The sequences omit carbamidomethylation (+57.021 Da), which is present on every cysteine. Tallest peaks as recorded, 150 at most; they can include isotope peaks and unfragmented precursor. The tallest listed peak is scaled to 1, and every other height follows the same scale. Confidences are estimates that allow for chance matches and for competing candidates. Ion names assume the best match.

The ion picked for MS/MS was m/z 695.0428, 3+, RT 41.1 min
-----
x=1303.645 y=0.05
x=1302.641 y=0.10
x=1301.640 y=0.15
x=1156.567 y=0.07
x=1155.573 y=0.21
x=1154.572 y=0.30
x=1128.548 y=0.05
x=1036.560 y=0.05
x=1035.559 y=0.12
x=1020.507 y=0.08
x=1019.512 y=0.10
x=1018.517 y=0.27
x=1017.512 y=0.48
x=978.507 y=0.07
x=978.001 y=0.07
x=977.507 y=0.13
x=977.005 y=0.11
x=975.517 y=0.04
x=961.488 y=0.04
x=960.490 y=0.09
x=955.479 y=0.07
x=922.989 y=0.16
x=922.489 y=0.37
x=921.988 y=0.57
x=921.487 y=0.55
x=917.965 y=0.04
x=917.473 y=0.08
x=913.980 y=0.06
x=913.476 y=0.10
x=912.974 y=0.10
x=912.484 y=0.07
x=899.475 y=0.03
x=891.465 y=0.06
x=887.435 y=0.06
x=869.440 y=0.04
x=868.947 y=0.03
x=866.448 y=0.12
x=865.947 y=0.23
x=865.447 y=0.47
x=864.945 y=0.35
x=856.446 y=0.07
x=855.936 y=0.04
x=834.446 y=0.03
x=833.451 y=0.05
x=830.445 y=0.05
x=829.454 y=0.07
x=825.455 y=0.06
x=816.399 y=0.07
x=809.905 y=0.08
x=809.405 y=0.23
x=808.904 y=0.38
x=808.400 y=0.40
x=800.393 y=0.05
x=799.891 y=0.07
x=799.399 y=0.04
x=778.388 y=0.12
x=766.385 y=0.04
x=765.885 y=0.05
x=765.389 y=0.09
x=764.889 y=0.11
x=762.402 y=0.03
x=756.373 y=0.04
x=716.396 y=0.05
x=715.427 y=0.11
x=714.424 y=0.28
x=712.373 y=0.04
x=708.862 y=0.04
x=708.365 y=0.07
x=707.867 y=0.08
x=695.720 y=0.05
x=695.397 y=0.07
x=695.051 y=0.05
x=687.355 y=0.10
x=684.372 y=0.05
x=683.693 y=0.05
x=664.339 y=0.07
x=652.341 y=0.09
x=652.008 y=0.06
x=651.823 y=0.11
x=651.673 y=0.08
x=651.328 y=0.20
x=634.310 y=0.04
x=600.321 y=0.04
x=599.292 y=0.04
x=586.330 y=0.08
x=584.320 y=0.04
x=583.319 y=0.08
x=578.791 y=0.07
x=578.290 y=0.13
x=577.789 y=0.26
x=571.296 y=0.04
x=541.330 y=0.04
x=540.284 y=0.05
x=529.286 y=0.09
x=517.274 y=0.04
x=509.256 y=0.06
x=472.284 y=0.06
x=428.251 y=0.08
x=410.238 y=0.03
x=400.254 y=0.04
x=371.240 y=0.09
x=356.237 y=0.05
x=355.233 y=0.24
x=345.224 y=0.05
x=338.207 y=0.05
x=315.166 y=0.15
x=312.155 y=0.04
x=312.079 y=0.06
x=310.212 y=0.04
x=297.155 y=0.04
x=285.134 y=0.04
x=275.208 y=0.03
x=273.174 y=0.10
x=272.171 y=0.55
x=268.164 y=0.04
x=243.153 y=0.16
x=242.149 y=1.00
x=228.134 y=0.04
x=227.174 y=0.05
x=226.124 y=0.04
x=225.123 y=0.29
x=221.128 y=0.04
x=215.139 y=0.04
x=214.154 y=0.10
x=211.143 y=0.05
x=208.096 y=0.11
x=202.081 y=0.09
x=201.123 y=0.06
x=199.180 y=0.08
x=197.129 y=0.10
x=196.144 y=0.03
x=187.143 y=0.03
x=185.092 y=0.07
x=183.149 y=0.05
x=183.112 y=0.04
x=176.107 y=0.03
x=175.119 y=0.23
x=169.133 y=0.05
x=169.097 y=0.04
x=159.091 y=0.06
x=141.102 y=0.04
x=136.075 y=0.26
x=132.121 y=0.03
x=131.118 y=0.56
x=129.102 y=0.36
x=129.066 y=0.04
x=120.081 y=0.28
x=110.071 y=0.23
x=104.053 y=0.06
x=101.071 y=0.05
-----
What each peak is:
ion	m/z
y1 +R	175.119
y3 +PV	371.240
y4 +T	472.284
y5 +N	586.330
y6 +K	714.424
y7 +D	829.454
y8 +M	960.490
y9 +G	1017.512
y9++	509.256
y10 +H	1154.572
y10++	577.789
y11 +F	1301.640
y11++	651.328
y12++ +L	707.867
y13++ +N	764.889
y14++ +S	808.400
y15++ +L	864.945
y16++ +L	921.487
b2 +LQ	242.149
b3 +L	355.233
y4-NH3++	228.134
y13-NH3++	756.373
y14-H2O++	799.399
y14-NH3++	799.891
y15-H2O++	855.936
y16-H2O++	912.484
y16-NH3++	912.974
y17-NH3++	977.005
b2-NH3	225.123
b3-NH3	338.207
a2	214.154
int(PV-CO)	169.133
int(LS-H2O)	183.112
int(PV)	197.129
int(LL-CO)	199.180
int(LS)	201.123
int(SN)	202.081
int(LL)	227.174
int(FH)	285.134
int(LSN-H2O)	297.155
int(LSN)	315.166
int(LLSN)	428.251
immonium Q	101.071
immonium M	104.053
immonium H	110.071
immonium F	120.081
b2-NH3 isotope	226.124
b2 isotope	243.153
b3 isotope	356.237
y10++ isotope	578.290
y10++ 2nd isotope	578.791
y11++ isotope	651.823
y12++ isotope	708.365
y12++ 2nd isotope	708.862
y6 isotope	715.427
y13++ isotope	765.389
y13++ 2nd isotope	765.885
y13++ 3rd isotope	766.385
y14-NH3++ isotope	800.393
y14++ isotope	808.904
y14++ 2nd isotope	809.405
y14++ 3rd isotope	809.905
y15++ isotope	865.447
y15++ 2nd isotope	865.947
y15++ 3rd isotope	866.448
y16-NH3++ isotope	913.476
y16-NH3++ 2nd isotope	913.980
y16++ isotope	921.988
y16++ 2nd isotope	922.489
y16++ 3rd isotope	922.989
y8 isotope	961.488
y17-NH3++ isotope	977.507
y17-NH3++ 2nd isotope	978.001
y17-NH3++ 3rd isotope	978.507
y9 isotope	1018.517
y9 2nd isotope	1019.512
y9 3rd isotope	1020.507
y10 isotope	1155.573
y10 2nd isotope	1156.567
y11 isotope	1302.641
y11 2nd isotope	1303.645
First choice: LQLLSNLFHGMDKNTPVR
Confidence in the match: 99%
Explained intensity: 70% | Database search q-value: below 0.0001

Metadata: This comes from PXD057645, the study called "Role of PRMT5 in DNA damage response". The specimen is from Homo sapiens. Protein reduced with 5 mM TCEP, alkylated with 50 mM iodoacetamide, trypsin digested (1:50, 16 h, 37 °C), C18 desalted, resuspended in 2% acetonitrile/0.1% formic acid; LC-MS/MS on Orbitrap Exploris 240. Protease used: trypsin. The measurements used Orbitrap Exploris 240 as the mass spectrometer and HCD for fragmentation.